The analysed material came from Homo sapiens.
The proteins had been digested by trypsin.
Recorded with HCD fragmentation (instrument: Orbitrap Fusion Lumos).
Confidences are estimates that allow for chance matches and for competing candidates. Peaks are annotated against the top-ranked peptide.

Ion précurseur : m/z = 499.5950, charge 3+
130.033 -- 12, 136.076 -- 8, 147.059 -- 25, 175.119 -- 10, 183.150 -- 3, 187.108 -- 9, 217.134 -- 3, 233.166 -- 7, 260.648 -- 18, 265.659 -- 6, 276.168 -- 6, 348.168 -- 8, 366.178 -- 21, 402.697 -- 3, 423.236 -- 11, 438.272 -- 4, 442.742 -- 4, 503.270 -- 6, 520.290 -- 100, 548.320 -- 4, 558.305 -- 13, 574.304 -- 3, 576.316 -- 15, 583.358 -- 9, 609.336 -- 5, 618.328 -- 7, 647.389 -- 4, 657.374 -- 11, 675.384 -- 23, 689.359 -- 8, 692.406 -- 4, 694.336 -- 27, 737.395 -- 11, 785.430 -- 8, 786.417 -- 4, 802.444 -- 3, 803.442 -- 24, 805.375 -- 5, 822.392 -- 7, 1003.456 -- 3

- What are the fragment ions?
  175.12 → y1+ +R
276.17 → y2+ +T
423.24 → y3+ +F
520.29 → y4+ +P
260.65 → y4++
694.34 → y5+ +C(+71.04)
822.39 → y6+ +Q
366.18 → b3+ +EVH
576.32 → b5+ +PL
675.38 → b6+ +V
803.44 → b7+ +Q
805.38 → y6-NH3+
402.70 → y6-H2O++
348.17 → b3-H2O+
558.31 → b5-H2O+
657.37 → b6-H2O+
785.43 → b7-H2O+
786.42 → b7-NH3+
548.32 → a5+
647.39 → a6+
438.27 → int(PLVQ)

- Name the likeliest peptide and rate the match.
  EVHPLVQC(+71.04)PFTR
Reliability: 0.90

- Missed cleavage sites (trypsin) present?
  No.

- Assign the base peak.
  m/z 520.290 is assigned as y4+, that is, the last 4 residues (PFTR), charge 1+.

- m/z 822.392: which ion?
  The signal at m/z 822.392 corresponds to y6+, namely the last 6 residues (QCPFTR), charge 1+.